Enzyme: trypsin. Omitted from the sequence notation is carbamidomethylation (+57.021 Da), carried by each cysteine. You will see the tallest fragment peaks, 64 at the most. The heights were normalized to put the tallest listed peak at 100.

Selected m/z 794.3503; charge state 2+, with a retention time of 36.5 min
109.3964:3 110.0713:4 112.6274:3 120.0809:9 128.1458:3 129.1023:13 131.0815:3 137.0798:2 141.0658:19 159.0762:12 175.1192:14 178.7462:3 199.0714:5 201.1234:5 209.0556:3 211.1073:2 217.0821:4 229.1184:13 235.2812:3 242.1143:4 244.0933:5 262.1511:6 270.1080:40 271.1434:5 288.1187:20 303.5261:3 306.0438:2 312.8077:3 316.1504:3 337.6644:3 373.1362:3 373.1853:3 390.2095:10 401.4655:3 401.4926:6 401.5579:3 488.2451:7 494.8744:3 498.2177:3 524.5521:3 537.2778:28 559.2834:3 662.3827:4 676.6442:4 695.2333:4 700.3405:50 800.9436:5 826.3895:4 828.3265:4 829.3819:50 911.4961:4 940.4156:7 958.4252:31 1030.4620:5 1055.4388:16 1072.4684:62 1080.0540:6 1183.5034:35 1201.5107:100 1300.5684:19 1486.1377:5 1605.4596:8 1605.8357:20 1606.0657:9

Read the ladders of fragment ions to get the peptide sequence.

The precursor at m/z 794.3503, charge 2+, has a neutral mass of 1586.686 Da.

In the y series, reading runs from the C-terminus and begins at water plus a proton (19.018):
y1 175.1192: +156.1014 = R
y2 262.1511: +87.0319 = S
y3 390.2095: +128.0584 = Q
y4 537.2778: +147.0683 = F
y5 700.3405: +163.0627 = Y
y6 829.3819: +129.0414 = E
y7 958.4252: +129.0433 = E
y8 1072.4684: +114.0432 = N
y9 1201.5107: +129.0423 = E
y10 1300.5684: +99.0577 = V
Interval from the last y ion to the full peptide (MH+): 287.12 = a gap that fits M + R, or T + W (order open)

From a start of one proton (1.007), the b ions read from the N-terminal end:
b2 159.0762: +158.0689 = a gap that fits A + S, or G + T (order open)
b3 288.1187: +129.0425 = E

From these steps alone: [158.0689]EVENEEYFQSR.

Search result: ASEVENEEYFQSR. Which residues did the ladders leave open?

AS accounts for the 158.0689 gap (calc. 158.069).
The whole peptide comes to 1586.685 Da, against 1586.686 measured.

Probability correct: 0.99
Ions assigned: 120.0809 = imm. F | 131.0815 = a(2) | 141.0658 = b(2)-H2O | 159.0762 = b(2) | 175.1192 = y(1) | 199.0714 = int SE-H2O | 201.1234 = int EV-CO | 211.1073 = int EV-H2O | 217.0821 = int SE | 229.1184 = int EV | 244.0933 = int EN | 262.1511 = y(2) | 270.1080 = b(3)-H2O | 288.1187 = b(3) | 316.1504 = int SEV | 373.1362 = int ENE | 373.1853 = y(3)-NH3 | 390.2095 = y(3) | 498.2177 = b(5)-H2O | 537.2778 = y(4) | 700.3405 = y(5) | 829.3819 = y(6) | 940.4156 = y(7)-H2O | 958.4252 = y(7) | 1055.4388 = y(8)-NH3 | 1072.4684 = y(8) | 1183.5034 = y(9)-H2O | 1201.5107 = y(9) | 1300.5684 = y(10)